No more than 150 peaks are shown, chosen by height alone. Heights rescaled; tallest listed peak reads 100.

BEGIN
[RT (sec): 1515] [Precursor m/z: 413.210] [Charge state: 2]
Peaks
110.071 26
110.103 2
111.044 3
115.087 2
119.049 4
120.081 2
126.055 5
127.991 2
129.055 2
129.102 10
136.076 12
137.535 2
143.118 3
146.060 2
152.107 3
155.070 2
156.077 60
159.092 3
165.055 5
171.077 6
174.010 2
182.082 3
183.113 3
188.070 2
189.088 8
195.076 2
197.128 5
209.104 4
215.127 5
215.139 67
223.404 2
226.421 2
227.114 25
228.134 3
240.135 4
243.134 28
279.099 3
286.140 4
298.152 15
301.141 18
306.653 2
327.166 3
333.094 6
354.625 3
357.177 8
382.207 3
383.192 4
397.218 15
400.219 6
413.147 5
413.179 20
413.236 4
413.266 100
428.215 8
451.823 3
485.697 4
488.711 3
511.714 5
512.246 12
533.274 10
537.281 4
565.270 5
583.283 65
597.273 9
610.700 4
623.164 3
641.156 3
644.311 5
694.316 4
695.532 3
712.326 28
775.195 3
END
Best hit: LEADVAAH, probability 99%
Molecular formula: C35H56N10O13
Theoretical neutral mass: 824.4028 Da
Explained intensity: 50%
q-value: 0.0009
Protein: Spectrin alpha chain, non-erythrocytic 1 (SPTAN1, Q13813)
Position in protein: 723-730
Protein's organism: Homo sapiens
Assigned peaks:
* 110.071 = imm H
* 156.077 = y1
* 209.104 = y2-H2O
* 215.139 = a2
* 227.114 = y2
* 243.134 = b2
* 286.140 = internal ADV
* 298.152 = y3
* 357.177 = internal ADVA
* 397.218 = y4
* 512.246 = y5
* 565.270 = y6-H2O
* 583.283 = y6
* 694.316 = y7-H2O
* 712.326 = y7

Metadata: This sample is of Homo sapiens origin. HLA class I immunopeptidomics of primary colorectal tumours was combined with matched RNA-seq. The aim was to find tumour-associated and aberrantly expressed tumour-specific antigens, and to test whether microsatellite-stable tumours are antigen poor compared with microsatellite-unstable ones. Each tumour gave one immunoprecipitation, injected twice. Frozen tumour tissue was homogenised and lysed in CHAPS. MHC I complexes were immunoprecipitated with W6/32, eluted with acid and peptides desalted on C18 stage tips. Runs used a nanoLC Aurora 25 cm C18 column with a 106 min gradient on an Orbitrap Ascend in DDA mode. Sample conditions: material: primary tumor tissue (large intestine); clinical group: colorectal adenocarcinoma; extract: HLA class I peptides (W6/32 immunoprecipitation). No digest: the peptides were measured without adding a protease. Instrument used: Orbitrap Ascend.